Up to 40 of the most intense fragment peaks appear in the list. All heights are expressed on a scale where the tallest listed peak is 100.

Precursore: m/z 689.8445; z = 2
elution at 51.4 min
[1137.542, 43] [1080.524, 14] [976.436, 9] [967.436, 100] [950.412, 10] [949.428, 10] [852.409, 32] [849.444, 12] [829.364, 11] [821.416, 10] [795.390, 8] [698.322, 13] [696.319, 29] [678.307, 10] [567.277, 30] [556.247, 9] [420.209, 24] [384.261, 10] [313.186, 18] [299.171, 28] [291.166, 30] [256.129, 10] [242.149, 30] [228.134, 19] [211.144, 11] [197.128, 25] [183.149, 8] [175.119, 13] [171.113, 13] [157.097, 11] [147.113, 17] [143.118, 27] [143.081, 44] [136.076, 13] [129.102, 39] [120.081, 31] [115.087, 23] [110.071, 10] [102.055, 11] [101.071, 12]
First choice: AAVGLN[+0.9840]GVEFEGSK, 99%
Monoisotopic mass: 1377.6776 Da | Precursor error: -2.3 ppm | Source protein: IGF-II mRNA-binding protein, isoform L (Imp, M9NF14) | Species: Drosophila melanogaster | Precursor neutral mass: 1377.674 Da | Order taken from the database: G12-S13
Identified fragments:
- 102.06: imm. E
- 115.09: a2
- 120.08: imm. F
- 129.10: y1-H2O
- 143.08: b2
- 143.12: AV-CO internal
- 147.11: y1
- 157.10: VG internal
- 171.11: AV internal
- 228.13: AVG internal
- 242.15: b3
- 291.17: y3
- 299.17: b4
- 420.21: y4
- 567.28: y5
- 678.31: y6-H2O
- 696.32: y6
- 795.39: y7
- 852.41: y8
- 949.43: y9-H2O
- 950.41: y9-NH3
- 967.44: y9
- 1080.52: y10
- 1137.54: y11

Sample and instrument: Sample species: Drosophila melanogaster. Proteins were digested with trypsin. Acquisition details: instrument Q Exactive, fragmentation HCD.